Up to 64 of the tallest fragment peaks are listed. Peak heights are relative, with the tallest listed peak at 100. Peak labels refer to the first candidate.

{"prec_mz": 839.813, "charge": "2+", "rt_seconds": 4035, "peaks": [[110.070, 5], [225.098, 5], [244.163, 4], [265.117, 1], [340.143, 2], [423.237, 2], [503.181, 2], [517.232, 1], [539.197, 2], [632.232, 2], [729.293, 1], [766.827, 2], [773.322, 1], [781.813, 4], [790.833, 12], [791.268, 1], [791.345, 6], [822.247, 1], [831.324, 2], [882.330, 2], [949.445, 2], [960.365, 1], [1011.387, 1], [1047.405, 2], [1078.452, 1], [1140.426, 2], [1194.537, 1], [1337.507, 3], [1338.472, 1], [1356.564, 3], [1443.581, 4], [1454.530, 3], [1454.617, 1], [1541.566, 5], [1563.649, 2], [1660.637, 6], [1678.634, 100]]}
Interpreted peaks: y2 = 244.163, y7 = 960.365, y8 = 1047.405, y11 = 1454.530, y12 = 1541.566, b2 = 225.098, b4 = 503.181, b5 = 632.232, b7 = 882.330, b8 = 1011.387, b9 = 1140.426, y8-H3PO4 = 949.445, y9-H3PO4 = 1078.452, y11-H3PO4 = 1356.564, y12-H3PO4 = 1443.581, b11-H3PO4 = 1337.507, precursor-H3PO4²⁺ = 790.833, precursor = 1678.634, Imm-H = 110.070
Rank 1: HSYDESYEEQS(+79.97)PK
Certainty: almost certain
Molecular formula: C68H96N17O31P; Calculated mass: 1677.6196 Da; Precursor neutral mass: 1677.611 Da

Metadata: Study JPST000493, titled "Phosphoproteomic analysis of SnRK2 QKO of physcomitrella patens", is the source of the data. Conditions of this sample: organism: Physcomitrella patens. The protein sample was treated with trypsin for digestion. Instrument for these spectra: TripleTOF 5600.